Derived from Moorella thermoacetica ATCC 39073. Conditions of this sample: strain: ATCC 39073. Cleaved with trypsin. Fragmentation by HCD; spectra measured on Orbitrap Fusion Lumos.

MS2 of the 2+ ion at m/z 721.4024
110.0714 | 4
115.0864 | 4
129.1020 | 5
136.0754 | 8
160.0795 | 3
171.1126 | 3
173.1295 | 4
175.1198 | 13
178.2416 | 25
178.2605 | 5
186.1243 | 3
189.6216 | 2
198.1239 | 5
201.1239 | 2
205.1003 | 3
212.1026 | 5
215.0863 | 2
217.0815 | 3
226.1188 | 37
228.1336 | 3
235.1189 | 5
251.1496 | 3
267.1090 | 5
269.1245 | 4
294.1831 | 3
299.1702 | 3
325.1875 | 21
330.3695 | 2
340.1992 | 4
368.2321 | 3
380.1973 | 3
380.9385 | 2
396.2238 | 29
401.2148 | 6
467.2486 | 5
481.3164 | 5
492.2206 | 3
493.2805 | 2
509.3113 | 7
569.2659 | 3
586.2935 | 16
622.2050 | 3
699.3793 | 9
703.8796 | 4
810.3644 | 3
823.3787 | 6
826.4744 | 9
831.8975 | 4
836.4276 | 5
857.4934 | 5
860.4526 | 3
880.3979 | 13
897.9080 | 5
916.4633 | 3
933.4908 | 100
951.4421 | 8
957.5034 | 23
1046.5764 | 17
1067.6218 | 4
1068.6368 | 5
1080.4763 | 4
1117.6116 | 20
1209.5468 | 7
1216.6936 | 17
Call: PQVALPHLPENAR
Assignment confidence: confident, 99%
Error: +4.5 ppm
Bond coverage: 7 of 12
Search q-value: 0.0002
Neutral mass: 1440.790 Da
Residues the ladder does not order: P1-Q2, P6-H7, P9-A12
Assignments: 933.49 is y8 | 226.12 is b2 | 396.22 is b4 | 325.19 is b3 | 1117.61 is y10 | 1046.58 is y9 | 586.29 is y5 | 175.12 is y1 | 699.38 is y6 | 509.31 is b5 | 481.32 is a5 | 198.12 is a2 | 467.25 is y8++ | 235.12 is PH internal | 110.07 is Imm-H | 916.46 is y8-NH3 | 569.27 is y5-NH3 | 251.15 is HL internal | 368.23 is a4 | 228.13 is QV internal | 299.17 is QVA internal | 171.11 is VA internal